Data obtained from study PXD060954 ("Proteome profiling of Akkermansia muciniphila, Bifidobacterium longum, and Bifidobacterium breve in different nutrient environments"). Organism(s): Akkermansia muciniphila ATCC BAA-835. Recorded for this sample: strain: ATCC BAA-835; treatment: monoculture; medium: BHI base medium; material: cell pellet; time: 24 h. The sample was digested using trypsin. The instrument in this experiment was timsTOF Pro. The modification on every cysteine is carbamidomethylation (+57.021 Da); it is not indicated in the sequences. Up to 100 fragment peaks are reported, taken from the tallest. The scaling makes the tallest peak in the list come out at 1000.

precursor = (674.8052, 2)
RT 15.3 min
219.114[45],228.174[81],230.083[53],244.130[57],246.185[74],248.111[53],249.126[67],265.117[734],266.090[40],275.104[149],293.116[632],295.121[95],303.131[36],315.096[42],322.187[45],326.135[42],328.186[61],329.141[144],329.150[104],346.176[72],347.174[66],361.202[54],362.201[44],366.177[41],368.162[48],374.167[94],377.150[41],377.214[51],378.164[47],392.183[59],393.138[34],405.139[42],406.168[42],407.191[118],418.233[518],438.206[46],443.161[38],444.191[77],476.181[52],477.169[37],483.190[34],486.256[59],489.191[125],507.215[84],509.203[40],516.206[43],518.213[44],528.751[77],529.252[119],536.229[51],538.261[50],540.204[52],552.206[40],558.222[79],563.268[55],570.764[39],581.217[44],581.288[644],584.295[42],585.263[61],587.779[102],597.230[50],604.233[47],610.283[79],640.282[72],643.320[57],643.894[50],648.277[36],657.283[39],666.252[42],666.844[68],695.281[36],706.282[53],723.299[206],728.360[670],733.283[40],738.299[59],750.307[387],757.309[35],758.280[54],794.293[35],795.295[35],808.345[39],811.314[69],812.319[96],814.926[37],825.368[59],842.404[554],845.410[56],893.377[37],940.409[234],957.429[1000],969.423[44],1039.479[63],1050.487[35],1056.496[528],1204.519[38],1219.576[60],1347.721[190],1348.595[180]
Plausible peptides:
#1 EYVDNFYGDVK: confident
PTMs: none
Calculated monoisotopic mass: 1347.5983 Da
Precursor mass error: -1.8 ppm
Backbone bonds with an ion: 9 of 10
Protein's organism: Akkermansia muciniphila
Peptide ends: one end was not made by the enzyme
Order taken from the database: V10-K11
What each peak is:
m/z 957.429: y8
m/z 265.117: a2
m/z 728.360: y6
m/z 581.288: y5
m/z 293.116: b2
m/z 842.404: y7
m/z 1056.496: y9
m/z 418.233: y4
m/z 750.307: b6-18
m/z 940.409: y8-17
m/z 1348.595: p
m/z 275.104: b2-18
m/z 489.191: b4-18
m/z 374.167: b3-18
m/z 507.215: b4
m/z 610.283: y10^2
m/z 528.751: y9^2
m/z 246.185: y2
m/z 1039.479: y9-17
m/z 1219.576: y10
m/z 392.183: b3
m/z 825.368: y7-17
m/z 361.202: y3
m/z 540.204: internal DNFY
m/z 368.162: internal FYG
m/z 378.164: internal YVD
m/z 604.233: b5-17
m/z 483.190: internal FYGD